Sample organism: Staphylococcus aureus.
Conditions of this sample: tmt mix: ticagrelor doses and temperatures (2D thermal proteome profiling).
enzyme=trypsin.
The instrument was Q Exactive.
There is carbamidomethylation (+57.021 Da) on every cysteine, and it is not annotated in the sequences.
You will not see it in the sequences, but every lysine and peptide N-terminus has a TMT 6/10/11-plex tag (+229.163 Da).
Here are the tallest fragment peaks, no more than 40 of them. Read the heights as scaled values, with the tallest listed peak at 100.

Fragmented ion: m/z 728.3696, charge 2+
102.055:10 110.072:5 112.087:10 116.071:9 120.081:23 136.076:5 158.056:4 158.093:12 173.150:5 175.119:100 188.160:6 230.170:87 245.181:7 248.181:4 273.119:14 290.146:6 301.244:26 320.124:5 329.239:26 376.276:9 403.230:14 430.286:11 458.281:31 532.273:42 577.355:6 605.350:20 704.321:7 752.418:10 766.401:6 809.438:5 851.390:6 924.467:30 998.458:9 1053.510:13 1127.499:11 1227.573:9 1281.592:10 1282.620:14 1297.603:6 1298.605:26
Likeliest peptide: VEFFGDEIDR
Probability correct: 0.99
Modifications: only the fixed ones
Chemical formula: C63[13C]4H99N14[15N]O21
Monoisotopic mass: 1454.7244 Da
Bonds covered: 9 of 9
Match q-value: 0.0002
From protein: UvrABC system protein B (uvrB, P67424)
Organism: Staphylococcus aureus
Precursor neutral mass: 1454.725 Da
Marked peaks:
102.055 10 imm(E)
110.072 5 ?
112.087 10 imm(R-NH3)
116.071 9 ?
120.081 23 imm(F)
136.076 5 ?
158.056 4 ?
158.093 12 y1-NH3
173.150 5 ?
175.119 100 y1
188.160 6 ?
230.170 87 tag ion
245.181 7 ?
248.181 4 ?
273.119 14 y2-NH3
290.146 6 y2
301.244 26 a1
320.124 5 internal FGD
329.239 26 b1
376.276 9 ?
403.230 14 y3
430.286 11 a2
458.281 31 b2
532.273 42 y4
577.355 6 a3
605.350 20 b3
704.321 7 y6
752.418 10 b4
766.401 6 ?
809.438 5 b5
851.390 6 y7
924.467 30 b6
998.458 9 y8
1053.510 13 b7
1127.499 11 y9
1227.573 9 ?
1281.592 10 ?
1282.620 14 ?
1297.603 6 ?
1298.605 26 ?